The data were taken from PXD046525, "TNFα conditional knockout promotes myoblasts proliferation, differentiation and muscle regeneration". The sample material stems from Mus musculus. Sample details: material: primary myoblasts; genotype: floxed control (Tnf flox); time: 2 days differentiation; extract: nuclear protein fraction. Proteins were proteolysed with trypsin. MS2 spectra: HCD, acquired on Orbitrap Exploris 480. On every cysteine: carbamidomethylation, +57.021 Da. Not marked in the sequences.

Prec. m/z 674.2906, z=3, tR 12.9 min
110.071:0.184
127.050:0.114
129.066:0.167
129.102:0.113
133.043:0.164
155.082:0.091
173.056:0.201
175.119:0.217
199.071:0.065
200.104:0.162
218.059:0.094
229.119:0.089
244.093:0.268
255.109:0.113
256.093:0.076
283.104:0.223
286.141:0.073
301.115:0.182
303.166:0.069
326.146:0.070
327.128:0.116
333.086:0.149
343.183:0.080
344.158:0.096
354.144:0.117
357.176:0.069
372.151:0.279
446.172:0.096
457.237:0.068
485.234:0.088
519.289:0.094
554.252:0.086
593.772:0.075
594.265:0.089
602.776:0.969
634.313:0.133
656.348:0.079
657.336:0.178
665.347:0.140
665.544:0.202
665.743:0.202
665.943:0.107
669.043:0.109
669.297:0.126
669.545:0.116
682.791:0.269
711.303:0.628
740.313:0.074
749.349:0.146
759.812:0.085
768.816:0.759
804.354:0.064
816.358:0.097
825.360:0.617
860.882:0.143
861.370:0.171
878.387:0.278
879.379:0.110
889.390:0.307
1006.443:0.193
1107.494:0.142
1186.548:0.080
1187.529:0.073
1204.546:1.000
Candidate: GDAGALDGCPTQEDDTKDR
ID confidence: 0.99
PTMs: only the fixed ones | Precursor error: +3.0 ppm | Explained intensity: 75% | Cleavages seen: 15 of 18 | Organism: Mus musculus | Residues the ladder does not order: G1-D2, T16-D18
Peak identities: 129.066 = internal AG; 133.043 = imm. C(cam); 173.056 = b2; 175.119 = y1; 200.104 = internal AGA; 218.059 = internal GC; 229.119 = internal LD; 244.093 = b3; 283.104 = b4-H2O; 286.141 = internal LDG; 301.115 = b4; 333.086 = internal DGC; 344.158 = a5; 354.144 = b5-H2O; 357.176 = internal GALD; 372.151 = b5; 446.172 = internal LDGC; 485.234 = b6; 519.289 = y4; 554.252 = y9++; 593.772 = y10-H2O++; 594.265 = y10-NH3++; 602.776 = y10++; 634.313 = y5; 682.791 = y11++; 711.303 = y12++; 749.349 = y6; 759.812 = y13-H2O++; 768.816 = y13++; 816.358 = y14-H2O++; 825.360 = y14++; 860.882 = y15++; 878.387 = y7; 889.390 = y16++; 1006.443 = y8; 1107.494 = y9; 1187.529 = y10-NH3; 1204.546 = y10